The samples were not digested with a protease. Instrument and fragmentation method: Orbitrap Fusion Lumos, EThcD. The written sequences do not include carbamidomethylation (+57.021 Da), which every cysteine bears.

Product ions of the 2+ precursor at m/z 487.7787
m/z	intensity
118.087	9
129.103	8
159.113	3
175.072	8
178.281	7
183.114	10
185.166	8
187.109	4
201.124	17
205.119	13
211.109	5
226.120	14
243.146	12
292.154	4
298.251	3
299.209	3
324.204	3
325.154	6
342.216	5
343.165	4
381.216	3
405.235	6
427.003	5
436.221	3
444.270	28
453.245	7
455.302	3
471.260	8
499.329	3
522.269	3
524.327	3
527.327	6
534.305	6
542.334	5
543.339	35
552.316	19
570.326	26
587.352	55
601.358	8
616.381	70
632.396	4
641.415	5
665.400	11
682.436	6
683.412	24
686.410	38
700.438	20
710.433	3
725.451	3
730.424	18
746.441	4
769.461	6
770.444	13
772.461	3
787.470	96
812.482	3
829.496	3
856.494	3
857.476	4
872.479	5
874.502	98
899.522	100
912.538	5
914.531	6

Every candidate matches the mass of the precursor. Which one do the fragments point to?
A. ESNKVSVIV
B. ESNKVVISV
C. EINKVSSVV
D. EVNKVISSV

D, which is EVNKVISSV. Matched b, y, c and z ions: 5 for A, 7 for B, 5 for C and 19 for D.

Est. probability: 99%
Peak assignments:
118.087,y(1)
175.072,int SS
187.109,y(2)-18
201.124,a(2)
205.119,y(2)
211.109,b(2)-18
243.146,int NK
292.154,y(3)
325.154,b(3)-18
342.216,int VNK
343.165,b(3)
405.235,y(4)
453.245,b(4)-18
455.302,int NKVI
471.260,b(4)
542.334,a(5)
552.316,b(5)-18
570.326,b(5)
587.352,c(5)
616.381,z(6)
632.396,y(6)
665.400,b(6)-18
683.412,b(6)
700.438,c(6)
730.424,z(7)
746.441,y(7)
770.444,b(7)
787.470,c(7)
829.496,z(8)
857.476,b(8)
874.502,c(8)